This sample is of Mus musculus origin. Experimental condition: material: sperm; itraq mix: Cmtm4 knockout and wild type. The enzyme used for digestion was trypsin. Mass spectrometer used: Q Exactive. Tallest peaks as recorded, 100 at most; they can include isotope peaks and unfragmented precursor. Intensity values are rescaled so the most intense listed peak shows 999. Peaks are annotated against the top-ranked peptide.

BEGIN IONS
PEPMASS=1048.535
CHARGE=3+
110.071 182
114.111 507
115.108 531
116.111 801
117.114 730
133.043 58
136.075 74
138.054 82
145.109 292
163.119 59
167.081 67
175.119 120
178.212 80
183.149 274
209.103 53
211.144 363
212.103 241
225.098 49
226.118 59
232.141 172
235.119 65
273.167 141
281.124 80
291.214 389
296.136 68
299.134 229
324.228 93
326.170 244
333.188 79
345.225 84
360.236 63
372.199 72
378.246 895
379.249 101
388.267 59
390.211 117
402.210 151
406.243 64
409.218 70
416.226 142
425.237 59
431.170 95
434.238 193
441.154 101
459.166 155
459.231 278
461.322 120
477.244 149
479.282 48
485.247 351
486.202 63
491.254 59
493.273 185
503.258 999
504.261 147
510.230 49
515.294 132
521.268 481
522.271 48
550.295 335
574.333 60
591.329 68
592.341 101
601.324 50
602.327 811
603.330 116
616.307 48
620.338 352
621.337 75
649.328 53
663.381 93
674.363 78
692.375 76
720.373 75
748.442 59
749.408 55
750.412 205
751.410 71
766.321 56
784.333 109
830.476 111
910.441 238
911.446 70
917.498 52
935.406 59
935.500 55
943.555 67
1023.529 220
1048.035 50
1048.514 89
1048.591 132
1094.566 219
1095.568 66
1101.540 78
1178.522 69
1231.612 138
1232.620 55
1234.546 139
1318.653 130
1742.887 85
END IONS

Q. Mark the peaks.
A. 291.214 (y1 +K(itraq4)), 378.246 (y2 +S), 493.273 (y3 +D), 550.295 (y4 +G), 663.381 (y5 +I), 750.412 (y6 +S), 910.441 (y7 +C(cam)), 1023.529 (y8 +I), 1094.566 (y9 +A), 1231.612 (y10 +H), 616.307 (y10(2+)), 1318.653 (y11 +S), 1742.887 (y15), 232.141 (b1 +(itraq4)-S), 333.188 (b2 +T), 434.238 (b3 +T), 521.268 (b4 +S), 620.338 (b5 +V), 830.476 (b7 +PL), 943.555 (b8 +L), 360.236 (y2-H2O), 416.226 (b3-H2O), 503.258 (b4-H2O), 602.327 (b5-H2O), 406.243 (a3), 592.341 (a5), 183.149 (int. PL-CO), 209.103 (int. HA), 211.144 (int. PL), 212.103 (int. PN), 225.098 (int. SH), 281.124 (int. PNS-H2O), 296.136 (int. SHA), 299.134 (int. PNS), 324.228 (int. PLL), 326.170 (int. PLD), 409.218 (int. SHAI), 425.237 (int. PLDV), 459.166 (int. PNSC(cam)), 486.202 (int. C(cam)PLD), 649.328 (int. PLDVSH), 110.071 (imm. H), 133.043 (imm. C(cam)), 145.109 (tag ion), 114.111 (reporter), 115.108 (reporter), 116.111 (reporter), 117.114 (reporter), 379.249 (y2 iso1), 504.261 (b4-H2O iso1), 522.271 (b4 iso1), 603.330 (b5-H2O iso1), 621.337 (b5 iso1), 751.410 (y6 iso1), 911.446 (y7 iso1), 1095.568 (y9 iso1), 1232.620 (y10 iso1)

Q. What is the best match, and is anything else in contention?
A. (itraq4)-STTSVPLLPNSC(cam)PLDVSHAIC(cam)SIGDSK(itraq4)
Assignment confidence: almost certain

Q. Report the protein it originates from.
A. Calicin (Ccin, Q8CDE2), residues 500 to 526.

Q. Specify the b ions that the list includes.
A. b1, b2, b3, b4, b5, b7 and b8.

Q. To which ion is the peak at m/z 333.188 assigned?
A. For m/z 333.188, the assignment is b2: the first 2 residues (ST), charge 1+.

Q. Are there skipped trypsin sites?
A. None present.